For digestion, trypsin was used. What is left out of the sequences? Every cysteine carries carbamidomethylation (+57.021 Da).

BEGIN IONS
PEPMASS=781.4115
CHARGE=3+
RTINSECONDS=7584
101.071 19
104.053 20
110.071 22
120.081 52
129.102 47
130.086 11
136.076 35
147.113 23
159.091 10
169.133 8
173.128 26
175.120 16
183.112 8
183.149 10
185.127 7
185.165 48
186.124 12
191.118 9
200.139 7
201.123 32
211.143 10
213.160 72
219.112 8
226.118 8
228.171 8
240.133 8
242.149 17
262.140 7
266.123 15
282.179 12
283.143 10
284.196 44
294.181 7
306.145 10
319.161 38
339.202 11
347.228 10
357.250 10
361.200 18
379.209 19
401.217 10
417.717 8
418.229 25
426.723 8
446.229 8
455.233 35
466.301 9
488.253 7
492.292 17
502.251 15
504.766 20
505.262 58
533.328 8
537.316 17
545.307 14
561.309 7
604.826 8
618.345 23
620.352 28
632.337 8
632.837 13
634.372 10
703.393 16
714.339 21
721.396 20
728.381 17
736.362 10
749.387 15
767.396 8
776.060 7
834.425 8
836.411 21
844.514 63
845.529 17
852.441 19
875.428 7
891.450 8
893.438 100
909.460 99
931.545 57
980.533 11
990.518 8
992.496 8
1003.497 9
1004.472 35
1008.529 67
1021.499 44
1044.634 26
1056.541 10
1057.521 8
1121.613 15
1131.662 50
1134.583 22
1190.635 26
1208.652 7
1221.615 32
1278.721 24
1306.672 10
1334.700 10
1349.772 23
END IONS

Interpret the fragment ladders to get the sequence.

Neutral mass 2341.213 Da (precursor m/z 781.4115, 3+).

Start at 19.018 (water plus a proton) and follow the y series from the C-terminus:
y1 147.113: +128.095 = K
y2 262.140: +115.027 = D
y3 319.161: +57.021 = G
y4 418.229: +99.068 = V
y5 505.262: +87.033 = S
y6 618.345: +113.083 = L/I
y7 749.387: +131.042 = M
y8 836.411: +87.024 = S
y9 893.438: +57.027 = G
y10 1021.499: +128.061 = Q
y11 1134.583: +113.084 = L/I
y12 1221.615: +87.032 = S
y13 1334.700: +113.085 = L/I
From the last y ion up to MH+: 1007.52 = an open gap

b series, N-terminal residue first, counted from a proton (1.007):
b2 266.123: +265.116 = possibly H + Q (order not shown)
b3 379.209: +113.086 = L/I
b4 492.292: +113.083 = L/I
b5 620.352: +128.060 = Q
b6 721.396: +101.044 = T
b7 852.441: +131.045 = M
b8 909.460: +57.019 = G
b9 1008.529: +99.069 = V
b10 1121.613: +113.084 = L/I
b11 1208.652: +87.039 = S

Putting the steps together: {265.116}LLQTMGVLSLQGSMLSVGDK. This is not a full sequence. Each L may be isoleucine.

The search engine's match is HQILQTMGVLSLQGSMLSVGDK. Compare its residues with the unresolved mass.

HQ weighs 265.117, for the gap of 265.116.
Total: 2341.213 Da calculated, 2341.213 Da from the precursor.

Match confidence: confident, 99%
Peak labels: 101.07 (Imm-Q), 104.05 (Imm-M), 110.07 (Imm-H), 129.10 (y1-H2O), 130.09 (y1-NH3), 147.11 (y1), 173.13 (int. LS-CO), 183.11 (int. LS-H2O), 185.17 (int. VL-CO), 201.12 (int. LS), 213.16 (int. VL), 242.15 (int. QI), 262.14 (y2), 266.12 (b2), 319.16 (y3), 361.20 (b6++), 379.21 (b3), 417.72 (b7-H2O++), 418.23 (y4), 426.72 (b7++), 446.23 (b8-H2O++), 455.23 (b8++), 492.29 (b4), 502.25 (y10-H2O++), 504.77 (b9++), 505.26 (y5), 561.31 (b10++), 604.83 (b11++), 618.35 (y6), 620.35 (b5), 703.39 (b6-H2O), 721.40 (b6), 749.39 (y7), 834.43 (b7-H2O), 836.41 (y8), 852.44 (b7), 875.43 (y9-H2O), 891.45 (b8-H2O), 893.44 (y9), 909.46 (b8), 980.53 (a9), 990.52 (b9-H2O), 1003.50 (y10-H2O), 1004.47 (y10-NH3), 1008.53 (b9), 1021.50 (y10), 1121.61 (b10), 1134.58 (y11), 1190.64 (b11-H2O), 1208.65 (b11), 1221.62 (y12), 1334.70 (y13)